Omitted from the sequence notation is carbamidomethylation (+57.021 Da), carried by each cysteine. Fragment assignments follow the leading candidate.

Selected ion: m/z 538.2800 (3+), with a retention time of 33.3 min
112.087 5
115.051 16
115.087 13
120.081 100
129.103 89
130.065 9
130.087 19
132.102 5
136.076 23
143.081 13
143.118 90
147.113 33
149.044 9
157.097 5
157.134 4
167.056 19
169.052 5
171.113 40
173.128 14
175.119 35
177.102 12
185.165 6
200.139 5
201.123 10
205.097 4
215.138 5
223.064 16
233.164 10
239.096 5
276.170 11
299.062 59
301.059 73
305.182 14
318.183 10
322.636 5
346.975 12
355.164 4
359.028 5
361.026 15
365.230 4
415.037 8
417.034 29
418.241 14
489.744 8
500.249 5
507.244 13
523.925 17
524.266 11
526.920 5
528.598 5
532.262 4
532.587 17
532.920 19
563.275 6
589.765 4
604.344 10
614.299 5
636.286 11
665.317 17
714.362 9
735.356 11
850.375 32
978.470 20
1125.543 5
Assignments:
| m/z | ion |
|---|---|
| 120.081 | Imm-F |
| 129.103 | y1-H2O |
| 130.087 | y1-NH3 |
| 143.118 | a2 |
| 147.113 | y1 |
| 171.113 | b2 |
| 200.139 | y2-H2O |
| 201.123 | y2-NH3 |
| 305.182 | y3 |
| 318.183 | int(IGF) |
| 489.744 | y9 2+ |
| 507.244 | y5 |
| 563.275 | y10 2+ |
| 636.286 | y6 |
| 665.317 | y12 2+ |
| 735.356 | y7 |
| 850.375 | y8 |
| 978.470 | y9 |
| 1125.543 | y10 |
Candidate: AVIGFFKDVESDSAK
Match probability: 99%
Calculated monoisotopic mass: 1611.8144 Da
Precursor mass error: +2.3 ppm
Intensity explained: 48%
Protein match: Protein disulfide-isomerase (P4HB, P07237)
Location: 156-170
Measured neutral mass: 1611.818 Da

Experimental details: Sample: Homo sapiens. Conditions of this sample: material: lung tissue; clinical group: lung squamous cell carcinoma tumor; method: label-free LC-MS/MS, Q Exactive, basic reversed-phase fractionation; fraction: bRPLC fraction 10. The data were collected using HCD fragmentation.